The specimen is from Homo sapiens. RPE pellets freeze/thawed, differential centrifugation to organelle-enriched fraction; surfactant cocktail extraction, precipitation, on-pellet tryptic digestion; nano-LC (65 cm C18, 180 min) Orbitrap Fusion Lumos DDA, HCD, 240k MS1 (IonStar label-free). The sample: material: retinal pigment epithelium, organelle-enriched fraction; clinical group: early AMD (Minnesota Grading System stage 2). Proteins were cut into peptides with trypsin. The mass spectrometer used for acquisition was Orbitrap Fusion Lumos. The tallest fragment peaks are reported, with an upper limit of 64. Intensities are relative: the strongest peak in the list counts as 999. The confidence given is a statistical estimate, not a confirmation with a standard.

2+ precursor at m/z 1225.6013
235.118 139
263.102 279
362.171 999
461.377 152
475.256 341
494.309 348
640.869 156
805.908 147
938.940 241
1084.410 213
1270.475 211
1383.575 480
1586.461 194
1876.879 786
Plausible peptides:
* DFVLVPQMSQHMEDWIPHLK [90%]
Theoretical neutral mass: 2449.1923 Da
Precursor error: -1.7 ppm
Backbone bonds with an ion: 5 of 19
Source protein: Bifunctional epoxide hydrolase 2 (EPHX2, P34913)
Position in protein: 496-515
Species: Homo sapiens
Peak identities:
235.118 139 int. PH
263.102 279 b2+
362.171 999 b3+
461.377 152 ?
475.256 341 b4+
494.309 348 y4+
640.869 156 ?
805.908 147 ?
938.940 241 y15++
1084.410 213 ?
1270.475 211 ?
1383.575 480 ?
1586.461 194 ?
1876.879 786 y15+